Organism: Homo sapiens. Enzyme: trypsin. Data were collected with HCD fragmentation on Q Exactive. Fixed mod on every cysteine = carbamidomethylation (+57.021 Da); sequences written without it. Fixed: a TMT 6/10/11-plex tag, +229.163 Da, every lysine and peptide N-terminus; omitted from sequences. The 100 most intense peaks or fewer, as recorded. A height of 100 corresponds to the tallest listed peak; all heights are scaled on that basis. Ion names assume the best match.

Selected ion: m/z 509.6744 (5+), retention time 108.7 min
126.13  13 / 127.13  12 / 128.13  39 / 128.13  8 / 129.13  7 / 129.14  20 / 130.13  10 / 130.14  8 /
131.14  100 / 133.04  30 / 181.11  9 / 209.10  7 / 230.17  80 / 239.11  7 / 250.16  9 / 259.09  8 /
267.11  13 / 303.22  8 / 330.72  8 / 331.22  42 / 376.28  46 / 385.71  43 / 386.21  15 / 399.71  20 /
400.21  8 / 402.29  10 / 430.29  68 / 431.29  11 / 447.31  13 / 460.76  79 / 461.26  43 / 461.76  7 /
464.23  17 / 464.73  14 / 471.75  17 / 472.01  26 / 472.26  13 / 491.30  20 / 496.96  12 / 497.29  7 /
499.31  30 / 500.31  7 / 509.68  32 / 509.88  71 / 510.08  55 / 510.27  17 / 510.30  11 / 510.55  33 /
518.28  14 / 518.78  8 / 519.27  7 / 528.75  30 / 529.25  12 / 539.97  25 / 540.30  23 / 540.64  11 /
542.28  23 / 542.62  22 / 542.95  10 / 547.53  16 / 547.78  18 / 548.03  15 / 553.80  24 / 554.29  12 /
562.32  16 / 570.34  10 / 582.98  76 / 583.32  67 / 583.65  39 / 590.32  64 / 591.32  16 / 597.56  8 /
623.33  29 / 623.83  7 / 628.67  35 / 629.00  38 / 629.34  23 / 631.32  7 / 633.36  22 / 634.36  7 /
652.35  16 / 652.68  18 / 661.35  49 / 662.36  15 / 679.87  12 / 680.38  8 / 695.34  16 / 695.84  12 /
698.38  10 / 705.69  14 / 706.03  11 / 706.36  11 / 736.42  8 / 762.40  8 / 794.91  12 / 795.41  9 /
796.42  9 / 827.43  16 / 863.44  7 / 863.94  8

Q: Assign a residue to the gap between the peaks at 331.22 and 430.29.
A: The peaks are 99.07 apart, matching valine (V) with residue mass 99.07.

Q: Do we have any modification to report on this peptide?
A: No modifications to list.

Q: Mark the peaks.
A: 131.14 = tag reporter, 230.17 = tag ion, 460.76 = y5²⁺, 582.98 = y12³⁺, 509.88 = parent⁵⁺ isotope, 430.29 = b2, 583.32 = y12³⁺ isotope, 590.32 = b3, 510.08 = parent⁵⁺ 2nd isotope, 661.35 = b4, 376.28 = y1, 461.26 = y5²⁺ isotope, 331.22 = b1, 583.65 = y12³⁺ 2nd isotope, 128.13 = tag reporter, 629.00 = y13³⁺ isotope, 628.67 = y13³⁺, 509.68 = parent⁵⁺, 528.75 = b7²⁺, 133.04 = immonium C(cam), 623.33 = y8-NH3²⁺, 539.97 = y11³⁺, 553.80 = y7²⁺, 540.30 = y11³⁺ isotope, 629.34 = y13³⁺ 2nd isotope, 542.28 = b12³⁺, 633.36 = a4, 542.62 = b12³⁺ isotope, 399.71 = b5²⁺, 129.14 = tag reporter, 491.30 = y2, 652.68 = y14³⁺ isotope, 510.27 = parent⁵⁺ 3rd isotope, 464.23 = b6²⁺, 652.35 = y14³⁺, 591.32 = b3 isotope, 562.32 = a3, 662.36 = b4 isotope, 705.69 = y15³⁺, 464.73 = b6²⁺ isotope, 518.28 = y6²⁺, 126.13 = tag reporter, 267.11 = internal HE, 529.25 = b7²⁺ isotope, 127.13 = tag reporter, 554.29 = y7²⁺ isotope, 679.87 = y9-NH3²⁺, 496.96 = y10³⁺, 540.64 = y11³⁺ 2nd isotope, 706.36 = y15³⁺ 2nd isotope, 706.03 = y15³⁺ isotope, 431.29 = b2 isotope, 542.95 = b12³⁺ 2nd isotope, 402.29 = a2, 130.13 = tag reporter, 181.11 = internal AH-CO, 680.38 = y9-NH3²⁺ isotope, 128.13 = tag reporter, 303.22 = a1, 518.78 = y6²⁺ isotope, 400.21 = b5²⁺ isotope, 736.42 = y10-NH3²⁺, 259.09 = internal EE, 130.14 = tag reporter, 209.10 = internal AH, 497.29 = y10³⁺ isotope, 623.83 = y8-NH3²⁺ isotope, 461.76 = y5²⁺ 2nd isotope, 634.36 = a4 isotope, 519.27 = y6²⁺ 2nd isotope, 129.13 = tag reporter, 239.11 = internal HE-CO

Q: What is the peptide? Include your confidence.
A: TVCAHEELLRADLCRDK (confidence 0.99)

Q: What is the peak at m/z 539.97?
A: You are looking at y11³⁺ at m/z 539.97, which corresponds to the last 11 residues (ELLRADLCRDK), charge 3+.